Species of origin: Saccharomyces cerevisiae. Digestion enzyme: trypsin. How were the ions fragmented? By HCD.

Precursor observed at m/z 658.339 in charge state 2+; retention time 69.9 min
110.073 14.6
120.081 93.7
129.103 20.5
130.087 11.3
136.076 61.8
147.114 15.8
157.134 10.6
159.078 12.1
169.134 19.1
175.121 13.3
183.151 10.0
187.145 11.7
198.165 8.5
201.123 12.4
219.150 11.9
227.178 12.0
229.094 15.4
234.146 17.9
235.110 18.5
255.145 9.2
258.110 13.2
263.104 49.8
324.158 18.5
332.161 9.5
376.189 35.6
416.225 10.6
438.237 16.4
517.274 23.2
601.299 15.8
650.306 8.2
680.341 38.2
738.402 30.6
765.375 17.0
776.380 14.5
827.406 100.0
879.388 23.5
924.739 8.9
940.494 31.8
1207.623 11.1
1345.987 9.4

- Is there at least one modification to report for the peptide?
  No, none to report.

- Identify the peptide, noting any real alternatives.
  FDLIFYTGSPR
Conf.: 99%
Not ruled out: none

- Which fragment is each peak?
  175.121 y1 | 416.225 y4 | 517.274 y5 | 680.341 y6 | 827.406 y7 | 940.494 y8 | 263.104 b2 | 376.189 b3 | 255.145 y2-NH3 | 332.161 y6-NH3^2 | 235.110 a2 | 159.078 internal TG | 227.178 internal LI | 120.081 imm. F | 136.076 imm. Y